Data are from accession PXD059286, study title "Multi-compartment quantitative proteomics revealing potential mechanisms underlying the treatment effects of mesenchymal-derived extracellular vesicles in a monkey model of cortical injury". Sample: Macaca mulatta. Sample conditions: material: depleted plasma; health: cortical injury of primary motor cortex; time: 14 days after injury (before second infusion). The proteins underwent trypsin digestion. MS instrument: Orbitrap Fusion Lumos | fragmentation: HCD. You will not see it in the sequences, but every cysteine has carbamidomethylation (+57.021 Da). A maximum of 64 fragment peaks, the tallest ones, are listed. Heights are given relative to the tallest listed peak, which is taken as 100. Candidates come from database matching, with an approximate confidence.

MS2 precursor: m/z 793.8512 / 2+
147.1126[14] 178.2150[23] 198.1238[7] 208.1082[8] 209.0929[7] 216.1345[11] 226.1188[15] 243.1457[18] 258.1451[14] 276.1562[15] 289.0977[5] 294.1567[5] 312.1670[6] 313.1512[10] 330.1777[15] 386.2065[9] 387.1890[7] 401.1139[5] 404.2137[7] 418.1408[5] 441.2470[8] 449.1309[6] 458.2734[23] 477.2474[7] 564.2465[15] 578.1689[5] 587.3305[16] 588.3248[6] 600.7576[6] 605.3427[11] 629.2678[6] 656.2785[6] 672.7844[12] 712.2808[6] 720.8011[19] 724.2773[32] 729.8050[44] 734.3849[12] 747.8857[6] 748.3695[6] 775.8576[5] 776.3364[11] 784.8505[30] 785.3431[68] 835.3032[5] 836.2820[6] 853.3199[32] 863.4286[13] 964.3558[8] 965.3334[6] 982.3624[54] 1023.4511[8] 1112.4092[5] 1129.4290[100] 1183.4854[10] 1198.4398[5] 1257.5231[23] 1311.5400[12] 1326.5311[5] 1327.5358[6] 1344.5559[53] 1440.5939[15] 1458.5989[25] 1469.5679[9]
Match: KNSKFEECCQEK (prob. 99%)
Mods: only the fixed ones | Theoretical neutral mass: 1585.6865 Da | Mass error: +0.9 ppm | Explained intensity: 88% | Source protein: Vitamin D-binding protein (GC, F6WR51) | Residues: 308-319 | Organism: Macaca mulatta | Precursor neutral mass: 1585.688 Da | Order not shown by the fragments: none
Identified fragments:
ion	m/z
y1	147.1126
int. SK-18	198.1238
int. SK	216.1345
b2-17	226.1188
b2	243.1457
y2-18	258.1451
y2	276.1562
int. CQ	289.0977
b3-18	312.1670
b3-17	313.1512
b3	330.1777
y3-18	386.2065
y3-17	387.1890
y3	404.2137
int. CQE	418.1408
b4-17	441.2470
int. CCQ	449.1309
b4	458.2734
int. NSKF	477.2474
y4	564.2465
int. ECCQ	578.1689
b5-18	587.3305
b5	605.3427
y9(2+)	629.2678
b10(2+)	656.2785
y10(2+)	672.7844
b11-17(2+)	712.2808
b11(2+)	720.8011
y5	724.2773
y11(2+)	729.8050
b6	734.3849
parent-18(2+)	784.8505
parent-17(2+)	785.3431
y6-18	835.3032
y6	853.3199
b7	863.4286
y7-18	964.3558
y7-17	965.3334
y7	982.3624
b8	1023.4511
y8-17	1112.4092
y8	1129.4290
b9	1183.4854
y9	1257.5231
b10	1311.5400
y10-17	1327.5358
y10	1344.5559
b11	1440.5939
y11	1458.5989